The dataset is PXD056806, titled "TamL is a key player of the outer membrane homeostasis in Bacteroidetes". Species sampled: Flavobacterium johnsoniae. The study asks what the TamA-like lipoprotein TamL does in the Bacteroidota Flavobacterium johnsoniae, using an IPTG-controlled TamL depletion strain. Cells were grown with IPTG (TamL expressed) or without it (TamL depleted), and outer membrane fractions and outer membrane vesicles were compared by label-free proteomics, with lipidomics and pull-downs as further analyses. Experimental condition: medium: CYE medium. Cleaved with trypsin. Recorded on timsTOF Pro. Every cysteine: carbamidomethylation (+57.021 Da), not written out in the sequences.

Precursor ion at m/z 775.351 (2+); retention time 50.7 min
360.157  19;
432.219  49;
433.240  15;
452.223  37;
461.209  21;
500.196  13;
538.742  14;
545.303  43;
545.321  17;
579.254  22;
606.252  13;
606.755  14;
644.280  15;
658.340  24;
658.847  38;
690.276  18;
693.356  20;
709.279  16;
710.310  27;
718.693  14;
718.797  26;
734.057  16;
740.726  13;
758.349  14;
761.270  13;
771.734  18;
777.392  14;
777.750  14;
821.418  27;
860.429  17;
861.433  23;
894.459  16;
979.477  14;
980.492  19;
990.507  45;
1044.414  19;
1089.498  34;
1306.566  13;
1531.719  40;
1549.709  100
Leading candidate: IMDTNDEWIQER
Certainty: 99%
PTMs: none | Molecular formula: C65H100N18O24S | Share of listed intensity explained: 26% | Backbone bonds with an ion: 6 of 11 | Source protein: Beta-ketoacyl-[acyl-carrier-protein] synthase III (fabH, A0A1M5KWA8) | Protein's organism: Flavobacterium johnsoniae | Order not shown by the fragments: M2-D3, N5-D6, E7-W8, Q10-R12
Marked peaks:
b3+ 360.157
y3+ 432.219
b4+ 461.209
y4+ 545.303
y10-H2O++ 644.280
b6+ 690.276
y11++ 718.797
y6+ 860.429
y8+ 1089.498
Looks chimeric with: NQNCNELGNISVSAQGGTAPYK (3+), giving y7+ 693.356, y8+ 821.418, y10+ 979.477, b9+ 1044.414